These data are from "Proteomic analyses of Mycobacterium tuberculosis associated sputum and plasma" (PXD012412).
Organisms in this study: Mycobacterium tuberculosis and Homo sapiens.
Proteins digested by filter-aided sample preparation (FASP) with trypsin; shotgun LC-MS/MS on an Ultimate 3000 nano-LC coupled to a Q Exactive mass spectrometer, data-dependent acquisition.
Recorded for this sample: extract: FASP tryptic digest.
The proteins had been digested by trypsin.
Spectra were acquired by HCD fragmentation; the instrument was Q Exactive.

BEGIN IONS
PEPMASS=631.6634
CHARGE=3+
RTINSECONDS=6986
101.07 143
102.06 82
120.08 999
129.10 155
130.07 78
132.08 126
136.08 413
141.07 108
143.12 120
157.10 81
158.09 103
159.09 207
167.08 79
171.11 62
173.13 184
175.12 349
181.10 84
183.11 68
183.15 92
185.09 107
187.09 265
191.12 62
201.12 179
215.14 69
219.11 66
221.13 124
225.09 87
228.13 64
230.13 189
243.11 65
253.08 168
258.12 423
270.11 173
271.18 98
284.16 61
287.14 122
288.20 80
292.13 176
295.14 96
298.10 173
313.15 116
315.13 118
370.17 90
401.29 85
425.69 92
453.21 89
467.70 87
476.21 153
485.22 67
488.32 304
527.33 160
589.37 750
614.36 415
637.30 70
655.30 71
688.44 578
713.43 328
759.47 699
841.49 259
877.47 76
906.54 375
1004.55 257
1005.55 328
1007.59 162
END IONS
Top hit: QE[Carbamidomethyl]PSQGTTTFAVTSILR
P(correct): 40%
Also possible: [Carbamidomethyl]-QEPSQGTTTFAVTSILR [35%]
Precursor neutral mass: 1891.968 Da
Annotation, taking the likeliest candidate:
175.12: y1 +R
288.20: y2 +L
401.29: y3 +I
488.32: y4 +S
589.37: y5 +T
688.44: y6 +V
759.47: y7 +A
906.54: y8 +F
1007.59: y9 +T
315.13: b2 +QE[Carbamidomethyl]
158.09: y1-NH3
271.18: y2-NH3
298.10: b2-NH3
101.07: a1
287.14: a2
143.12: AV-CO internal
157.10: PS-CO internal
167.08: PS-H2O internal
171.11: AV internal
173.13: VT-CO internal
183.11: VT-H2O internal
185.09: PS internal
191.12: FA-CO internal
201.12: VT internal
219.11: FA internal
295.14: PSQ-H2O internal
313.15: PSQ internal
370.17: PSQG internal
120.08: immonium F